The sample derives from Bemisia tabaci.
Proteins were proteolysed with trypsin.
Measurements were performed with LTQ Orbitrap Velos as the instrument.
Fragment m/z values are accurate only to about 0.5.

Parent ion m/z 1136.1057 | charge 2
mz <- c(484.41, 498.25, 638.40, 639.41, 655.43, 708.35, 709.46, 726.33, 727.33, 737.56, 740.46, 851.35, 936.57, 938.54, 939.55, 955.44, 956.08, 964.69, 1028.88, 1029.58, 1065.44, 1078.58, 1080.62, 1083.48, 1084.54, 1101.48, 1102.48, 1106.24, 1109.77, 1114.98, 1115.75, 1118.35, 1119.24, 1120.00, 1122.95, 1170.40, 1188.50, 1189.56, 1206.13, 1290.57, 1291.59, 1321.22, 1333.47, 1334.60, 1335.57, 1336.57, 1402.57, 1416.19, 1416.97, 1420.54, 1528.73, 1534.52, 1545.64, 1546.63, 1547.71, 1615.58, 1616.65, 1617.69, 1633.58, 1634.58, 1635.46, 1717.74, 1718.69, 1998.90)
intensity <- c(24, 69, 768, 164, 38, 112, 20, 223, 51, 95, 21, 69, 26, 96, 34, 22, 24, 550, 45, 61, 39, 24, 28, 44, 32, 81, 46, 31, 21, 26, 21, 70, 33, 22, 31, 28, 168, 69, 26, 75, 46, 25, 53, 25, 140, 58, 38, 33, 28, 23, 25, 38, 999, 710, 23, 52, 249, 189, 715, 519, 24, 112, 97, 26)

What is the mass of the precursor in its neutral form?
Neutral mass = 2 × (m/z − 1.00728) = 2270.197 Da.

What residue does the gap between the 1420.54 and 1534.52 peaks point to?
Subtraction gives 113.98, which matches the residue mass of asparagine (N) (114.04).

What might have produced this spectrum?
DVEPITAPIFSYSNVPGPLVR
Confidence: secure

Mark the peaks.
484.41 (y4); 638.40 (y6); 639.41 (y6 isotope); 708.35 (b7-H2O); 709.46 (b7-H2O isotope); 726.33 (b7); 727.33 (b7 isotope); 737.56 (y7); 851.35 (y8); 936.57 (b9); 938.54 (y9); 939.55 (y9 isotope); 964.69 (y18++); 1028.88 (y19++); 1065.44 (b10-H2O); 1078.58 (y20++); 1101.48 (y10); 1102.48 (y10 isotope); 1188.50 (y11); 1189.56 (y11 isotope); 1333.47 (b12); 1334.60 (b12 isotope); 1335.57 (y12); 1336.57 (y12 isotope); 1402.57 (b13-H2O); 1420.54 (b13); 1528.73 (y14-NH3); 1534.52 (b14); 1545.64 (y14); 1546.63 (y14 isotope); 1615.58 (b15-H2O); 1616.65 (y15 or b15-NH3); 1633.58 (b15); 1634.58 (b15 isotope); 1717.74 (y16); 1718.69 (y16 isotope)

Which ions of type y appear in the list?
y4, y6, y7, y8, y9, y10, y11, y12, y14, y16, y18, y19 and y20.